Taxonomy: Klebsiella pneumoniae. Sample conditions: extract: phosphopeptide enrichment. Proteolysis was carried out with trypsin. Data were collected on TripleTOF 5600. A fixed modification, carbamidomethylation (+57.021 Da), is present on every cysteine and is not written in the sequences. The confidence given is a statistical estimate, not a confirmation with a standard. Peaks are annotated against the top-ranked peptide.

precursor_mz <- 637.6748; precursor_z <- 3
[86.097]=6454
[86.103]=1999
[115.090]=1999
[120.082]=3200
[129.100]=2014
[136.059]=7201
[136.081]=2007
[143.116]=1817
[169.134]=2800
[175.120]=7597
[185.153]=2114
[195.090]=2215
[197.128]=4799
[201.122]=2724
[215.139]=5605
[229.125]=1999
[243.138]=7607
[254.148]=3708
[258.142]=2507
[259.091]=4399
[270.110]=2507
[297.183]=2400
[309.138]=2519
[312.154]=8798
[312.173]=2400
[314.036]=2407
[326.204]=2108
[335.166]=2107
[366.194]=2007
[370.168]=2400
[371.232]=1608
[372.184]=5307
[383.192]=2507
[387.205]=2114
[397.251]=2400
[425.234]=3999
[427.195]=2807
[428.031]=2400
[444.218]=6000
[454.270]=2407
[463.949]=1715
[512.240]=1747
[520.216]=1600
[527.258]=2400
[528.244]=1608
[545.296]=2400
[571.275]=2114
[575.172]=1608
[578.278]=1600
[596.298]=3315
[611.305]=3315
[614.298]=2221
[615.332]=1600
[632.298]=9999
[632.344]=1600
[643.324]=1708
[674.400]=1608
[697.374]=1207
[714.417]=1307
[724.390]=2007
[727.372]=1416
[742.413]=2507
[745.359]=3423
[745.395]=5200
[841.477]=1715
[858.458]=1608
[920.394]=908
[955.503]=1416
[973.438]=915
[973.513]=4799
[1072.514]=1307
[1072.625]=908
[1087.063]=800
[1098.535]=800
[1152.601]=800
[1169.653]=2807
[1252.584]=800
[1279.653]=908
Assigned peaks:
86.10  imm L/I
175.12  y1
215.14  a2
243.14  b2
270.11  int(GPD)
370.17  y3-NH3
371.23  int(LTGV)
372.18  b3
387.21  y3
427.20  y4-NH3
444.22  y4
527.26  y5-H2O
528.24  y5-NH3
614.30  y6-H2O
632.30  y6
643.32  b6
724.39  b7-H2O
727.37  y7-H2O
742.41  b7
745.40  y7
858.46  y8
955.50  y9-H2O
973.51  y9
1152.60  y11-NH3
First choice: IEELTGVPVDIISTGPDR (very high, 99%)
Modifications: none
Calculated monoisotopic mass: 1909.9997 Da
Intensity explained: 41%
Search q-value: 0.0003
Species: Klebsiella pneumoniae
Precursor neutral mass: 1910.003 Da
Order taken from the database: I1-E2, L4-G6, P8-V9, S13-T14, P16-D17